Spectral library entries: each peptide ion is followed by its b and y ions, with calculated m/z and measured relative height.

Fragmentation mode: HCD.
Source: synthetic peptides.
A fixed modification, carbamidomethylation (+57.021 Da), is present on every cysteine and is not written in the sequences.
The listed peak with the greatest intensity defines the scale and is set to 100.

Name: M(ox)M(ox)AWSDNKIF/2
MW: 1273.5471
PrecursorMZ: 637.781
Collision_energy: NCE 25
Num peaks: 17
166.086 41 y1+
279.170 33 y2+
295.078 53 b2+
366.115 47 b3+
498.699 54 b8++
521.308 12 y4+
552.195 33 b4+
555.241 100 b9++
636.335 11 y5+
639.227 9 b5+
723.367 44 y6+
754.253 25 b6+
868.296 35 b7+
909.446 51 y7+
980.484 50 y8+
996.391 57 b8+
1109.475 18 b9+

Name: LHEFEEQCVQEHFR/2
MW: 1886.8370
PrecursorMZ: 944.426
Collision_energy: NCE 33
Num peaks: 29
175.119 10 y1+
251.150 100 b2+
322.187 10 y2+
380.193 60 b3+
459.246 21 y3+
488.227 1 y7++
527.261 8 b4+
588.289 13 y4+
616.777 1 y9++
656.304 10 b5+
681.299 2 y10++
716.347 17 y5+
754.833 2 y11++
785.346 7 b6+
815.416 10 y6+
819.354 8 y12++
887.884 33 y13++
913.405 5 b7+
975.447 23 y7+
1073.436 3 b8+
1103.505 23 y8+
1172.504 3 b9+
1232.548 26 y9+
1300.563 2 b10+
1361.590 24 y10+
1429.605 2 b11+
1508.659 40 y11+
1566.664 1 b12+
1637.701 41 y12+

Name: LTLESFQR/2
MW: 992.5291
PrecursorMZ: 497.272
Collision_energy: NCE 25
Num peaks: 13
175.119 3 y1+
215.139 42 b2+
303.178 2 y2+
328.223 2 b3+
390.206 17 y6++
440.730 6 y7++
450.246 7 y3+
457.266 4 b4+
537.278 42 y4+
544.298 1 b5+
666.321 54 y5+
779.405 100 y6+
880.452 31 y7+

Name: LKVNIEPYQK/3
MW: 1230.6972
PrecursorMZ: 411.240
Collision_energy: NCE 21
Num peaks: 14
147.113 3 y1+
242.186 3 b2+
268.147 18 y4++
275.171 5 y2+
284.694 4 b5++
341.255 1 b3+
349.216 14 b6++
438.235 3 y3+
455.298 10 b4+
535.287 100 y4+
559.814 8 y9++
568.382 23 b5+
664.330 5 y5+
697.424 4 b6+

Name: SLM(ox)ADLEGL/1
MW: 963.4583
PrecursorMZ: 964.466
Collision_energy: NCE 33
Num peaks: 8
132.102 5 y1+
189.123 5 y2+
201.123 39 b2+
348.159 85 b3+
419.196 46 b4+
534.223 100 b5+
647.307 19 b6+
776.349 6 b7+

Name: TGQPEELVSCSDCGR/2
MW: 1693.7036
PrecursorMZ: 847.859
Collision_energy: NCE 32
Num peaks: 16
159.076 13 b2+
175.119 5 y1+
287.135 19 b3+
392.171 20 y3+
594.230 8 y5+
642.273 5 b6+
704.795 40 y12++
754.261 20 y6+
755.357 3 b7+
841.293 100 y7+
854.425 4 b8+
940.361 60 y8+
1053.445 33 y9+
1182.488 26 y10+
1311.530 13 y11+
1408.583 77 y12+

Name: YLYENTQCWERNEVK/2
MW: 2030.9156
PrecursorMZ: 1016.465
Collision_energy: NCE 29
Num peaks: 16
147.113 29 y1+
246.181 21 y2+
277.155 52 b2+
645.368 23 y5+
732.338 18 y11++
774.410 15 y6+
796.860 32 y12++
878.391 100 y13++
893.878 35 b13++
960.490 18 y7+
1120.520 28 y8+
1248.579 21 y9+
1349.627 20 y10+
1463.670 39 y11+
1755.776 18 y13+
1786.749 26 b13+

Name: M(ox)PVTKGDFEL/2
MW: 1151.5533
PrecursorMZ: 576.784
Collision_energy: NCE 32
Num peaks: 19
132.102 100 y1+
245.095 45 b2+
261.145 11 y2+
344.164 58 b3+
373.181 9 b7++
408.213 5 y3+
445.212 16 b4+
446.715 14 b8++
503.266 27 y9++
511.237 30 b9++
573.307 5 b5+
630.328 8 b6+
708.356 26 y6+
745.355 31 b7+
809.404 75 y7+
892.423 26 b8+
908.472 40 y8+
1005.525 53 y9+
1021.466 18 b9+